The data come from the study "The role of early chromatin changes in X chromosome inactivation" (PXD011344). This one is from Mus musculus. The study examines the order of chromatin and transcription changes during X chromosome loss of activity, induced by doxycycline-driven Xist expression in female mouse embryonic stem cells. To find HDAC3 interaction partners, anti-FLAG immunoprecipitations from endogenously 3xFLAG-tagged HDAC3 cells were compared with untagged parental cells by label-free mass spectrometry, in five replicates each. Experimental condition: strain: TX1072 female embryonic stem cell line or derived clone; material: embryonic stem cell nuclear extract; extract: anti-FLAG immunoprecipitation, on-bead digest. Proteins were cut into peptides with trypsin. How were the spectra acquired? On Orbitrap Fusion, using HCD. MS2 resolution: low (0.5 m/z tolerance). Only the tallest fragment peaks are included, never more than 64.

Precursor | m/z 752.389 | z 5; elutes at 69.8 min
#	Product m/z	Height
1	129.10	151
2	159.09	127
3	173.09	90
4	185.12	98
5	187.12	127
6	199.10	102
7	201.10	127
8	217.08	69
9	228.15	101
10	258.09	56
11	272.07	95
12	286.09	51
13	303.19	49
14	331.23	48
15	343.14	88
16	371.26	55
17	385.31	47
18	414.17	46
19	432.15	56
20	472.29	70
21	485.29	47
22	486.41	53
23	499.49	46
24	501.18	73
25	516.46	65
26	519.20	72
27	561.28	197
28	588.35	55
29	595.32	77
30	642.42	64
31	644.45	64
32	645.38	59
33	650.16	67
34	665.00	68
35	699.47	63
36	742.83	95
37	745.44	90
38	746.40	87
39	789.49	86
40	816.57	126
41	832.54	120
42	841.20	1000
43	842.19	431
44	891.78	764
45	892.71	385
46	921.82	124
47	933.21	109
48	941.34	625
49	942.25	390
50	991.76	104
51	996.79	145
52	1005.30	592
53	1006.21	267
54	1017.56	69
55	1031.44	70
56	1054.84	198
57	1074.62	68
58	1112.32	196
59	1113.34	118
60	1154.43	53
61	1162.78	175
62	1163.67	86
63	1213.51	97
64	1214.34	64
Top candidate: GSASESPSASVAEATTTDVQVTPTALLQLDREQIRK at M+1 (40%); else GSASESPSASVAEATTTDVQVTPTALLQ[+0.9840]LDREQIRK (15%); else GSASESPSASVAEATTTDVQVTPTALLQLDREQ[+0.9840]IRK (15%); else GSASESPSASVAEATTTDVQ[+0.9840]VTPTALLQLDREQIRK (5%)
Measured neutral mass: 3756.909 Da (M+1 peak)
Peak labels (top candidate): y(10)++ (650.16), y(14)++ (841.20), y(15)++ (891.78), y(16)++ (941.34), y(17)++ (1005.30), y(18)++ (1054.84), y(19)++ (1112.32), y(20)++ (1162.78), y(25)+++ (933.21), b(5)+ (432.15), b(6)+ (519.20), b(12)+ (1031.44), y(1)-H2O+ (129.10), b(5)-H2O+ (414.17), b(6)-H2O+ (501.18), b(18)-H2O++ (816.57), a(7)+ (588.35), y(21)++ or b(14)-H2O+ (1213.51)